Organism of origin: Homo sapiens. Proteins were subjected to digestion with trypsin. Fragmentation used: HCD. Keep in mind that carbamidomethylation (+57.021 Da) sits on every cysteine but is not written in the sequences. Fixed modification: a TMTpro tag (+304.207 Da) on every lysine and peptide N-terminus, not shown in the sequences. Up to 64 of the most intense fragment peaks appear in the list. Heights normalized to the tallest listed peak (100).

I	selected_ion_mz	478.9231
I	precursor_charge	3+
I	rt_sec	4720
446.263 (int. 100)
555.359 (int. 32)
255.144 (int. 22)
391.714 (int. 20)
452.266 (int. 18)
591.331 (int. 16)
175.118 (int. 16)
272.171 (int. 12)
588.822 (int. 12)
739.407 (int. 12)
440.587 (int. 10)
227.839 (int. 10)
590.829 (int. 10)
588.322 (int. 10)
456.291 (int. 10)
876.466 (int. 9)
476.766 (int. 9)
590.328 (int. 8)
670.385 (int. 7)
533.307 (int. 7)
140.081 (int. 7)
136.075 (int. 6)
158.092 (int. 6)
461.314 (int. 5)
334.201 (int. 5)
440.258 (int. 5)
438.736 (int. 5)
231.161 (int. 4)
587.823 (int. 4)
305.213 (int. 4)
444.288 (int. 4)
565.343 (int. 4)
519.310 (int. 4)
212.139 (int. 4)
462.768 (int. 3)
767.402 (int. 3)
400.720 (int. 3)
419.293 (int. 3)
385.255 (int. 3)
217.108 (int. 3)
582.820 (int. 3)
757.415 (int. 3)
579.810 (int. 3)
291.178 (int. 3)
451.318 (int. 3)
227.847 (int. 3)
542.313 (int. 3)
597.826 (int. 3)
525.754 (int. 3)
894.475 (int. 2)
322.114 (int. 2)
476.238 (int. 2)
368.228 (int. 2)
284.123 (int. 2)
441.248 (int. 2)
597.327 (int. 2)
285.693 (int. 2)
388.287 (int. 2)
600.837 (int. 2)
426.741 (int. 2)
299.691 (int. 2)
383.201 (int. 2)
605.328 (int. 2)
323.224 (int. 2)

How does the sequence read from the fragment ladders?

A precursor at m/z 478.9231 with charge 3+ means a neutral mass of 1433.747 Da.

y ions read from the C-terminal end; the starting point is water plus a proton (19.018):
y1 175.118: +156.100 = R
y2 272.171: +97.053 = P
y3 385.255: +113.084 = L/I
y4 456.291: +71.036 = A
y5 555.359: +99.068 = V
y6 670.385: +115.026 = D
Last y -> MH+ (whole peptide): 764.37 = a gap (residues unknown)

Sequence with mass gaps: [764.37]DVALPR. Leu and Ile weigh the same, so both are written L.

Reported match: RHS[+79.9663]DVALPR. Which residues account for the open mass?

Gap 764.37 -> [+304.2071]-RHS[+79.9663] (764.366)
Calculated mass 1433.747 Da; observed 1433.747 Da.

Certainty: confident, 99%
Fragment ions:
* 175.118 = y1
* 272.171 = y2
* 385.255 = y3
* 456.291 = y4
* 555.359 = y5
* 670.385 = y6
* 461.314 = b1
* 231.161 = b1 2+
* 299.691 = b2 2+
* 525.754 = b6 2+
* 158.092 = y1-NH3
* 255.144 = y2-NH3
* 368.228 = y3-NH3
* 739.407 = y7-H3PO4
* 876.466 = y8-H3PO4
* 438.736 = y8-H3PO4 2+
* 291.178 = b2-NH3 2+
* 334.201 = b3-H3PO4 2+
* 391.714 = b4-H3PO4 2+
* 441.248 = b5-H3PO4 2+
* 476.766 = b6-H3PO4 2+
* 533.307 = b7-H3PO4 2+
* 446.263 = p-H3PO4 3+
* 305.213 = intact tag